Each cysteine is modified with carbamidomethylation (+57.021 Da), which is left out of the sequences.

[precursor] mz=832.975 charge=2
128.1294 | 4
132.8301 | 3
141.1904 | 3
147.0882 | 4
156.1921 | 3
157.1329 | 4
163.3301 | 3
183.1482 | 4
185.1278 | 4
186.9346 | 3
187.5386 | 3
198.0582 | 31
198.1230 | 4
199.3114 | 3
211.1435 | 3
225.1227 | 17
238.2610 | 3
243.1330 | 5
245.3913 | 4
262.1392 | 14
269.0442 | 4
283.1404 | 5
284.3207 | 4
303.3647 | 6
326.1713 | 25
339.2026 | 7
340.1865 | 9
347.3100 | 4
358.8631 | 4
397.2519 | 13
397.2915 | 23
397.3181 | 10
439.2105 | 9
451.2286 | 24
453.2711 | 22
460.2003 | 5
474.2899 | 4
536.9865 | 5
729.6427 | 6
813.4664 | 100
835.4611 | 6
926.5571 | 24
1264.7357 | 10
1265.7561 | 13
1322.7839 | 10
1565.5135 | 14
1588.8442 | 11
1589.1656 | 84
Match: [Acetyl]-SLTGPQLLPLELVDK
Chance of being right: 90%
Explained intensity: 42% | Bonds covered: 6 of 14 | Species: Schistosoma mansoni | Neutral mass: 1663.935 Da
Peak assignments:
225.12,b2-H2O
243.13,b2
262.14,y2
283.14,GPQ internal
326.17,b3-H2O
339.20,PQL internal
340.19,PLE internal
453.27,LPLE internal
474.29,y4
813.47,y7
835.46,b8-NH3
926.56,y8
1264.74,y11

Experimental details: organism=Schistosoma mansoni. Sample conditions: material: esophageal fragment of adult worm; time: adult, 45 days after mouse infection. Proteins were digested with trypsin. Tandem mass spectra were obtained on Q Exactive HF.